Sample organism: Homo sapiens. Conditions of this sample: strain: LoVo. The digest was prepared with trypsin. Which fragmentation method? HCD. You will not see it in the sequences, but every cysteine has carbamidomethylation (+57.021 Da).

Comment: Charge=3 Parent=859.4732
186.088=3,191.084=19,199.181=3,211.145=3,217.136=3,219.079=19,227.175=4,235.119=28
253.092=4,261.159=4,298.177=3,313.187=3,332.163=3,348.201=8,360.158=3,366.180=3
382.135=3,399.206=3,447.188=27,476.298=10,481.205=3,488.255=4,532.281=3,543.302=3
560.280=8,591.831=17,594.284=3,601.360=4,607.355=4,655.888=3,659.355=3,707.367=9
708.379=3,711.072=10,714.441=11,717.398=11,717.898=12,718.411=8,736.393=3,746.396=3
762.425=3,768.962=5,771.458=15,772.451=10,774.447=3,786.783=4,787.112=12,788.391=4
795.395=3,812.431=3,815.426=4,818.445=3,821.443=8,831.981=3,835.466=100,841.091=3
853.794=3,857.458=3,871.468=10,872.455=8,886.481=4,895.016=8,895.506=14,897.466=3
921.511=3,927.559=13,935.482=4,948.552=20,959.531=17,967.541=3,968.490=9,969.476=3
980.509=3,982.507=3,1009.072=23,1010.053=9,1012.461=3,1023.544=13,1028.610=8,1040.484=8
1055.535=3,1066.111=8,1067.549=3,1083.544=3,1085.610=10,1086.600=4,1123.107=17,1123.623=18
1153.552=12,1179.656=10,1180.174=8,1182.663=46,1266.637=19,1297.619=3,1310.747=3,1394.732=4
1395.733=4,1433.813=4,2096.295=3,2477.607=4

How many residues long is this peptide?
22 residues in total.

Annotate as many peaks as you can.
a2 191.084, int. LL-28 199.181, int. LP 211.145, b2 219.079, int. LL 227.175, int. PH 235.119, int. HD 253.092, int. LPS 298.177, b3 332.163, int. PHL 348.201, int. MLD 360.158, int. EHD 382.135, b4 447.188, int. LKPH 476.298, int. VEHD 481.205, a5 532.281, y9^2 543.302, b5 560.280, y10^2 591.831, y11^2 655.888, b6 659.355, b13^2 746.396, y13^2 768.962, b7 788.391, y7-17 818.445, y7 835.466, p-17^3 853.794, b15^2 871.468, y15-17^2 886.481, y15^2 895.016, y8 948.552, y16^2 959.531, y17^2 1009.072, b9 1040.484, y9 1085.610, y19^2 1123.107, b10 1153.552, y20^2 1179.656, y10 1182.663, b11 1266.637, y11 1310.747, b12 1394.732, b12 isotope 1395.733

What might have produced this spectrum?
1. SMLDIVEHDLLKPHLPSVTYLR, firm

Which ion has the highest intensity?
That peak, m/z 835.466, is y7: the last 7 residues (PSVTYLR), charge 1+.

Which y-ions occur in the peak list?
y7, y8, y9, y10, y11, y13, y15, y16, y17, y19 and y20.

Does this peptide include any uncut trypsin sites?
Zero.